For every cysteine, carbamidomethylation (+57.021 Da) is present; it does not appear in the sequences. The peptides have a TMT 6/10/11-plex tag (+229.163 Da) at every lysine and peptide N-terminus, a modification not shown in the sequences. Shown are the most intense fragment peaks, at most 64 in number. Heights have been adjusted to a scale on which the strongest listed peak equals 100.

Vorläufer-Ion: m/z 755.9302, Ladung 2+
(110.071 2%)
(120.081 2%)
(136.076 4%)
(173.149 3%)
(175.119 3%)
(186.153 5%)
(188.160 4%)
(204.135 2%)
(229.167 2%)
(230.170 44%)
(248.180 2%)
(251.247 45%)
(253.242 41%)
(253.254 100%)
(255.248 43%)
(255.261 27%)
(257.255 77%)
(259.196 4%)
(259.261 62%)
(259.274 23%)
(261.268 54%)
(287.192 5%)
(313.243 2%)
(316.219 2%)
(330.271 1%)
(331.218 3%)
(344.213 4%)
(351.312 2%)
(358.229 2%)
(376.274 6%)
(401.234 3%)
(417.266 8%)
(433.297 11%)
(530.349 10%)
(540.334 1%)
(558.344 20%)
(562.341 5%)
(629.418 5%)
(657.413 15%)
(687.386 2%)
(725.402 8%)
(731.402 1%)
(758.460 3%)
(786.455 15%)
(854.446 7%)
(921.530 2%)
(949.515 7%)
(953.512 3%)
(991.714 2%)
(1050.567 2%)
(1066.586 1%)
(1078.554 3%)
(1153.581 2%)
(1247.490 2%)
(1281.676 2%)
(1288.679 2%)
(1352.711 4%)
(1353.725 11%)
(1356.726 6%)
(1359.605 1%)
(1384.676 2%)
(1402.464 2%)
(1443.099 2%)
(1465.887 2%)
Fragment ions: imm. Y = 136.076; intact tag = 230.170; a(1) = 259.196; b(1) = 287.192; a(2) = 316.219; b(2) = 344.213; y(1) = 376.274; a(3) = 417.266; y(2) = 433.297; a(4) = 530.349; b(4)-18 = 540.334; b(4) = 558.344; y(3) = 562.341; a(5) = 629.418; b(5) = 657.413; y(4) = 725.402; a(6) = 758.460; b(6) = 786.455; y(5) = 854.446; a(7) = 921.530; b(7) = 949.515; y(6) = 953.512; a(8) = 1050.567; y(7) = 1066.586; b(8) = 1078.554
Proposed peptide: GGTLVEYEGK
Estimated confidence: 99%
Mods: only the fixed ones
Precursor error: +0.9 ppm
Order not fixed by the main ion series: none

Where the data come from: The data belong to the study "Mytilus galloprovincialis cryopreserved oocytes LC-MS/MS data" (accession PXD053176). Sample organism: Mytilus galloprovincialis. Experimental condition: material: oocytes; multiplexed conditions: seawater control, DMSO 1.5 M, ethylene glycol 1.5 M, each cryoprotectant with flash freezing or monitored slow freezing; fraction: 3. The enzyme used for digestion was trypsin. Instrument | LTQ Orbitrap Elite.